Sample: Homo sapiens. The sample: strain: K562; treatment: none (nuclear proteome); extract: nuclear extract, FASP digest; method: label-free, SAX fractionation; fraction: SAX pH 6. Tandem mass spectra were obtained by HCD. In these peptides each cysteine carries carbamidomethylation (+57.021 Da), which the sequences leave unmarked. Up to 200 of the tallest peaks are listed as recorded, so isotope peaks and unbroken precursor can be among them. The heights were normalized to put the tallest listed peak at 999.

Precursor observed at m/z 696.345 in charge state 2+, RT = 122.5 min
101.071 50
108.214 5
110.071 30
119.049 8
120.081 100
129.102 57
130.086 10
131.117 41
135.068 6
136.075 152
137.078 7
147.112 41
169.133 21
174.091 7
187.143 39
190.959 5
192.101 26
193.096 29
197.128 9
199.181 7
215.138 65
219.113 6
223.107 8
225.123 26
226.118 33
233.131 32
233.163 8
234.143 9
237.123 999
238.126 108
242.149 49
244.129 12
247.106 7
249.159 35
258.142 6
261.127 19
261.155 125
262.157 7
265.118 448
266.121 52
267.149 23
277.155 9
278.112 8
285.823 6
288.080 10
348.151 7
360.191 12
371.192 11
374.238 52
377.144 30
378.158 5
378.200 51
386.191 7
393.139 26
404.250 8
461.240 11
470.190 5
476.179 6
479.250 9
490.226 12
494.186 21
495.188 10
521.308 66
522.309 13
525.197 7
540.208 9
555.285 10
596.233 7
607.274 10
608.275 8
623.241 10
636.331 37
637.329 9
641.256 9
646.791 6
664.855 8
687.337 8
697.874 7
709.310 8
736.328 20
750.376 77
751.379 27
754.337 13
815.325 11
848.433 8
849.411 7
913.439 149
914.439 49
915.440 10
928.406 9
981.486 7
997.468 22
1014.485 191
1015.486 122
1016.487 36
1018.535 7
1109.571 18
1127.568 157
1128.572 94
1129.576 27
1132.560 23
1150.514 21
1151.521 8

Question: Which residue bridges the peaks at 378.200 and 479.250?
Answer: Taking the difference yields 101.050, in agreement with threonine (T), residue mass 101.048.

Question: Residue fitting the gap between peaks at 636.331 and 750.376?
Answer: Difference 114.045, in line with asparagine (N) (residue mass 114.043).

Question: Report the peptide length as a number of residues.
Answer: Residues: 11.

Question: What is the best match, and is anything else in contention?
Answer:
* TYLTYNDFINK: high, 99%

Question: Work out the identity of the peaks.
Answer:
| m/z | ion |
|---|---|
| 237.123 | a2 |
| 265.118 | b2 |
| 1014.485 | y8 |
| 1127.568 | y9 |
| 136.075 | Y immonium |
| 913.439 | y7 |
| 261.155 | y2 |
| 1015.486 | y8 isotope |
| 238.126 | a2 isotope |
| 120.081 | F immonium |
| 1128.572 | y9 isotope |
| 750.376 | y6 |
| 521.308 | y4 |
| 215.138 | internal-LT |
| 129.102 | y1-18 |
| 374.238 | y3 |
| 266.121 | b2 isotope |
| 378.200 | b3 |
| 914.439 | y7 isotope |
| 147.112 | y1 |
| 187.143 | internal-LT-28 |
| 636.331 | y5 |
| 1016.487 | y8 2nd isotope |
| 249.159 | internal-YL-28 |
| 377.144 | internal-NDF |
| 751.379 | y6 isotope |
| 1129.576 | y9 2nd isotope |
| 393.139 | internal-YND |
| 997.468 | y8-17 |
| 494.186 | internal-TYND |
| 522.309 | y4 isotope |
| 244.129 | y2-17 |
| 360.191 | b3-18 |
| 490.226 | internal-NDFI |
| 461.240 | b4-18 |
| 495.188 | internal-TYND isotope |
| 915.440 | y7 2nd isotope |
| 555.285 | y9-18^2+ |
| 130.086 | y1-17 |
| 637.329 | y5 isotope |
| 197.128 | internal-LT-18 |
| 277.155 | internal-YL |
| 479.250 | b4 |
| 540.208 | internal-YNDF |
| 278.112 | internal-YN |
| 687.337 | parent-18^2+ |
| 247.106 | b2-18 |
| 137.078 | Y immonium isotope |
| 262.157 | y2 isotope |

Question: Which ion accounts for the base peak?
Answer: Identity of m/z 237.123: a2 - the first 2 residues (TY), charge 1+, minus CO.

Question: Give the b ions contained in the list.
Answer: b2, b3 and b4.

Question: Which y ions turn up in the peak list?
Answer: y1, y2, y3, y4, y5, y6, y7, y8 and y9.

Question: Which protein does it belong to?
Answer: DNA topoisomerase 2-alpha (TOP2A, P11388), residues 691 to 701.